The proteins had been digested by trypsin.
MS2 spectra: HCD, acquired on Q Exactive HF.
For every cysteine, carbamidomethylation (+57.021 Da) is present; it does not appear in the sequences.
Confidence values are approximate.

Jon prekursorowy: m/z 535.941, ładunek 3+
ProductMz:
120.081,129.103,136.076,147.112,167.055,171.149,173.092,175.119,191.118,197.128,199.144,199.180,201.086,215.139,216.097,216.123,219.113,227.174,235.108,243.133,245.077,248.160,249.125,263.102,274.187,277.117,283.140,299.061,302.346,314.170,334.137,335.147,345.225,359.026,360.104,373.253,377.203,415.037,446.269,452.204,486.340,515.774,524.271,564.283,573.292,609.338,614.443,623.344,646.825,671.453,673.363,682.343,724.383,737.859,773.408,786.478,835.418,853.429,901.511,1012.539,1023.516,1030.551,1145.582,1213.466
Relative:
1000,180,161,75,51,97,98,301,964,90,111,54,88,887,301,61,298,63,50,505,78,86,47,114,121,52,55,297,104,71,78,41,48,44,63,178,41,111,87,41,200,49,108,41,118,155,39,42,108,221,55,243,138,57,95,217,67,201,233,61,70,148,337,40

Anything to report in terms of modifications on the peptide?
The answer is no.

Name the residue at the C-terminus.
The residue is arginine (R).

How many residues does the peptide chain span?
Residues: 14.

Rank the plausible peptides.
LEAFDEDDGKIVVR
ID confidence: 99%

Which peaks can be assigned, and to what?
175.12 [y(1)+ +R] | 274.19 [y(2)+ +V] | 373.25 [y(3)+ +V] | 486.34 [y(4)+ +I] | 671.45 [y(6)+ +GK] | 786.48 [y(7)+ +D] | 901.51 [y(8)+ +D] | 1030.55 [y(9)+ +E] | 515.77 [y(9)++] | 1145.58 [y(10)+ +D] | 573.29 [y(10)++] | 646.83 [y(11)++ +F] | 682.34 [y(12)++ +A] | 243.13 [b(2)+ +LE] | 314.17 [b(3)+ +A] | 1012.54 [y(9)-H2O+] | 564.28 [y(10)-H2O++] | 737.86 [y(13)-H2O++] | 215.14 [a(2)+] | 171.15 [int(VV-CO)] | 173.09 [int(EA-CO)] | 191.12 [int(AF-CO)] | 199.14 [int(VV)] | 201.09 [int(EA)] | 219.11 [int(AF)] | 235.11 [int(FD-CO)] | 245.08 [int(DE)] | 263.10 [int(FD)] | 334.14 [int(AFD)] | 360.10 [int(DED)] | 120.08 [immonium F]